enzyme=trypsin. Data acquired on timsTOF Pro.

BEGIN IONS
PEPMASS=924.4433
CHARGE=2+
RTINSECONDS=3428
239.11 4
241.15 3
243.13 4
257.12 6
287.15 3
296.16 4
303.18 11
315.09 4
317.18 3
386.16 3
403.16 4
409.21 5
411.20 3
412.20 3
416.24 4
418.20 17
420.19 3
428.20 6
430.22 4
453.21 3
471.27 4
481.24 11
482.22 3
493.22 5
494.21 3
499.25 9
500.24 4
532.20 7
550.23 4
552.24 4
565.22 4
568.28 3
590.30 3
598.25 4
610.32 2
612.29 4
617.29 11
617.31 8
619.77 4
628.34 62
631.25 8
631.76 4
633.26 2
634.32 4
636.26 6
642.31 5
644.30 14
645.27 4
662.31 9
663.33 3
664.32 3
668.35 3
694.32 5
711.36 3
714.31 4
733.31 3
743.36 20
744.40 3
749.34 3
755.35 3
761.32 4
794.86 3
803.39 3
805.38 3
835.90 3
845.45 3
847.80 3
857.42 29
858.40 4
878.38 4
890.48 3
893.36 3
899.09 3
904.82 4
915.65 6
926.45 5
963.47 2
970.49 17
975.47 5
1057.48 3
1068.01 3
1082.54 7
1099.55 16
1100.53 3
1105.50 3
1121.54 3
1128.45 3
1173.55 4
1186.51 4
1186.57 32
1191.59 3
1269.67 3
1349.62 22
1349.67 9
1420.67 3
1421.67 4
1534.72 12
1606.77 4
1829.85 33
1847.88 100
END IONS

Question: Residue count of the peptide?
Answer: The peptide has 16 residues.

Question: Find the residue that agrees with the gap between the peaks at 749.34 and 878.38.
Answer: A gap of 129.04 fits glutamate (E), residue mass 129.04.

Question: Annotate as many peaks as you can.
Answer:
  303.18 y2 +QR
  418.20 y3 +D
  628.34 y5 +PI
  743.36 y6 +D
  857.42 y7 +N
  970.49 y8 +L
  1099.55 y9 +E
  1186.57 y10 +S
  1349.62 y11 +Y
  1420.67 y12 +A
  1534.72 y13 +N
  803.39 y14++ +A
  499.25 b5
  662.31 b6 +Y
  749.34 b7 +S
  878.38 b8 +E
  1105.50 b10 +LN
  794.86 y14-NH3++
  296.16 b3-H2O
  481.24 b5-H2O
  482.22 b5-NH3
  644.30 b6-H2O
  634.32 a6
  1847.88 prec
  257.12 int. ANA
  420.19 int. ANAY
  1421.67 y12 isotope

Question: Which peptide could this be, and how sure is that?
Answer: EIANAYSELNDPIDQR - almost certain, 99%

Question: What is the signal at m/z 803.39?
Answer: The peak at m/z 803.39 is y14++: the last 14 residues (ANAYSELNDPIDQR), charge 2+.

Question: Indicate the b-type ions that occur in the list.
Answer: b5, b6, b7, b8 and b10.

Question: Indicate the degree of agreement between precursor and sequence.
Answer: The expected m/z is 924.4421, making the error +1.3 ppm.

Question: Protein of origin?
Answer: Lysine--tRNA ligase (lysS, A0A1M6S5N8), residues 414 to 429.